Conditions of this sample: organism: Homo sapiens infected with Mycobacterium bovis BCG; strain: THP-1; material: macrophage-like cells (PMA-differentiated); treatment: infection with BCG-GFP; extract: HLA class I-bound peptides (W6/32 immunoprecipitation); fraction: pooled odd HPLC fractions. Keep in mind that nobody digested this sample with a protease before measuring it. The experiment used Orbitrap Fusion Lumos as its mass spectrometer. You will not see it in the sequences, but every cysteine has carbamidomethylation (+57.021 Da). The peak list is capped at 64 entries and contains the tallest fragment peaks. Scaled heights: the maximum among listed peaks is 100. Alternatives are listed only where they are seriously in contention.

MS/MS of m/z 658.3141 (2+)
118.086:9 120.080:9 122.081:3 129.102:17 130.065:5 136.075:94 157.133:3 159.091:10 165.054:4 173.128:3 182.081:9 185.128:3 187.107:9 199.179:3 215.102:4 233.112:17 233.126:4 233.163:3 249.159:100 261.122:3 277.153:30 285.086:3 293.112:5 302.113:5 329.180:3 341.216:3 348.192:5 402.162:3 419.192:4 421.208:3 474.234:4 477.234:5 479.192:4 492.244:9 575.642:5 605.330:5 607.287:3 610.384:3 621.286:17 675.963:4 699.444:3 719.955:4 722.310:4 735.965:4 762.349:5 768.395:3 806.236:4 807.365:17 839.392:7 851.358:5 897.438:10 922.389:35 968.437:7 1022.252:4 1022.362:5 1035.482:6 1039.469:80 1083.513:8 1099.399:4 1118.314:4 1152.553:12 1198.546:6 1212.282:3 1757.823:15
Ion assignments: 118.086 (y1 +V); 233.112 (y2 +D); 419.192 (y3 +W); 839.392 (y6 +KYE); 968.437 (y7 +E); 1039.469 (y8 +A); 1152.553 (y9 +L); 277.153 (b2 +YL); 348.192 (b3 +A); 477.234 (b4 +E); 605.330 (b5 +K); 768.395 (b6 +Y); 897.438 (b7 +E); 1083.513 (b8 +W); 1198.546 (b9 +D); 215.102 (y2-H2O); 249.159 (a2); 157.133 (int(LA-CO)); 185.128 (int(LA)); 293.112 (int(YE)); 302.113 (int(WD)); 329.180 (int(AEK)); 421.208 (int(EKY)); 479.192 (int(YEW)); 492.244 (int(AEKY)); 607.287 (int(KYEW)); 136.075 (imm Y); 159.091 (imm W)
Possible peptides: {"YLAEKYEWDV": 0.99}
Mods: none
Calculated monoisotopic mass: 1314.6132 Da
Explained intensity: 66%
Backbone bonds with an ion: 9 of 9
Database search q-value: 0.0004
Order not shown by the fragments: none